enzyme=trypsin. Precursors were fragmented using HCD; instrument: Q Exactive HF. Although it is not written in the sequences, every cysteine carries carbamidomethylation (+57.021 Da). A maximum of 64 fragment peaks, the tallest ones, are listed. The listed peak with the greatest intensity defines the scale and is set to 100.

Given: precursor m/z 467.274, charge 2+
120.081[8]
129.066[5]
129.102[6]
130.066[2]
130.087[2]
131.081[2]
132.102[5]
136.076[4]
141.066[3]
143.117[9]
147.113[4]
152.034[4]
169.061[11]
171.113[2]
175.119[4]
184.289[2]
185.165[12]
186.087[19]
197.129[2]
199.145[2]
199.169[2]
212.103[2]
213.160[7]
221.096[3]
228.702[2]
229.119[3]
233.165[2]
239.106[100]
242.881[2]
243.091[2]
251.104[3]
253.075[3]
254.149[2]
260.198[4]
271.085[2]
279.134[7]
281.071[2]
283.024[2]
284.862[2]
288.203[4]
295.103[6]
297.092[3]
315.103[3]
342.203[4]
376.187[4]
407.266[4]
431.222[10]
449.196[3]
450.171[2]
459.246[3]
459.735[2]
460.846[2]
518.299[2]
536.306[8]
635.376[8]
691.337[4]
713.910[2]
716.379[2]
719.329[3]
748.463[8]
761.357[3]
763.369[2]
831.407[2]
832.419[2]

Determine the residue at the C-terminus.
Lysine, K.

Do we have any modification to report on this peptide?
No, none.

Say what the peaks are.
y1 147.11
y2 260.20
y3 407.27
y4 536.31
y5 635.38
y6 748.46
b2 186.09
y1-H2O 129.10
y1-NH3 130.09
y4-H2O 518.30
b2-NH3 169.06
LVE internal 342.20
VEF internal 376.19
immonium F 120.08

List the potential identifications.
GQLVEFLK [0.99]